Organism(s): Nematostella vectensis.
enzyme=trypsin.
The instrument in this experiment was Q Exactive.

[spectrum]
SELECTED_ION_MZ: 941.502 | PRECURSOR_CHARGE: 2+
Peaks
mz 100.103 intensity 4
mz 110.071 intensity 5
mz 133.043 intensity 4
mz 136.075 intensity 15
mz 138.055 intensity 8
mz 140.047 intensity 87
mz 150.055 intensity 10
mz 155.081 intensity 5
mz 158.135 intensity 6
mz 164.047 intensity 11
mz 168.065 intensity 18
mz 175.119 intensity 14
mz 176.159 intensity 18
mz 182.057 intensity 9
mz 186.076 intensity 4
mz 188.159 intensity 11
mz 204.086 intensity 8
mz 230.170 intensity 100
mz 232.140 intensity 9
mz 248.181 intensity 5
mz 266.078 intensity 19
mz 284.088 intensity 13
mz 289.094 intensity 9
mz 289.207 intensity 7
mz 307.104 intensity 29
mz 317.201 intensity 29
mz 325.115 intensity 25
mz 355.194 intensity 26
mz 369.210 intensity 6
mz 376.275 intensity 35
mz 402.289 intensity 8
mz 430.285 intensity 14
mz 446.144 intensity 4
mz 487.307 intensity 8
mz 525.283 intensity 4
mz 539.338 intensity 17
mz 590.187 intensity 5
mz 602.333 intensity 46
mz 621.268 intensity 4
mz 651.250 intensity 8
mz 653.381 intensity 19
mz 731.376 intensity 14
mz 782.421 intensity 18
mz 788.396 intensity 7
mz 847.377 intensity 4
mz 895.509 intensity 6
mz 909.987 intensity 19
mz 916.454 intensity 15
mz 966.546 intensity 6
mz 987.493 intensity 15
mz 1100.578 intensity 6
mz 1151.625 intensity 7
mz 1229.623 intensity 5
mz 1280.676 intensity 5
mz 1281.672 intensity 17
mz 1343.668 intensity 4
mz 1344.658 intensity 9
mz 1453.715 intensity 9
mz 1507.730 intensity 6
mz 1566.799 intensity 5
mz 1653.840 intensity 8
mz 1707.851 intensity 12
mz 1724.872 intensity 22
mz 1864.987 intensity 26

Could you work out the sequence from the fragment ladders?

The precursor ion at m/z 941.502 carries charge 2+, so its neutral mass is 1880.989 Da.

y ions read from the C-terminal end; the starting point is water plus a proton (19.018):
y1 376.275: +357.257 = K(+229.16)
y2 539.338: +163.063 = Y
y3 653.381: +114.043 = N
y4 782.421: +129.040 = E
y5 895.509: +113.088 = L/I
y6 966.546: +71.037 = A
y8 1151.625: +185.079 = perhaps A + N, or G + Q (order unknown)
y9 1280.676: +129.051 = E
Intact peptide (MH+) less the final y ion: 601.32 = possibly W + W, after taking off the terminal +229.16

b series from the N-terminal end, starting value H+ (1.007):
b1 317.201: +316.194 = S with the terminal +229.16
b2 430.285: +113.084 = L/I
b3 487.307: +57.022 = G
b4 602.333: +115.026 = D
b5 731.376: +129.043 = E
b6 788.396: +57.020 = G
b7 916.454: +128.058 = Q
b8 987.493: +71.039 = A
b9 1100.578: +113.085 = L/I
b10 1229.623: +129.045 = E
b11 1343.668: +114.045 = N
From: last b ion; to: whole peptide (MH+ - H2O); difference: 520.32 = perhaps K(+229.16) + Y (order unknown)

The matched sequence, [TMT6plex]-SLGDEGQAIENYK[TMT6plex], has a theoretical mass of 1880.989 Da. The ladders do not distinguish L from I.

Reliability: 0.99
What each peak is:
- 136.075: Y immonium
- 230.170: tag ion
- 289.207: a1
- 317.201: b1
- 376.275: y1
- 402.289: a2
- 430.285: b2
- 487.307: b3
- 539.338: y2
- 602.333: b4
- 653.381: y3
- 731.376: b5
- 782.421: y4
- 788.396: b6
- 895.509: y5
- 916.454: b7
- 966.546: y6
- 987.493: b8
- 1100.578: b9
- 1151.625: y8
- 1229.623: b10
- 1280.676: y9
- 1343.668: b11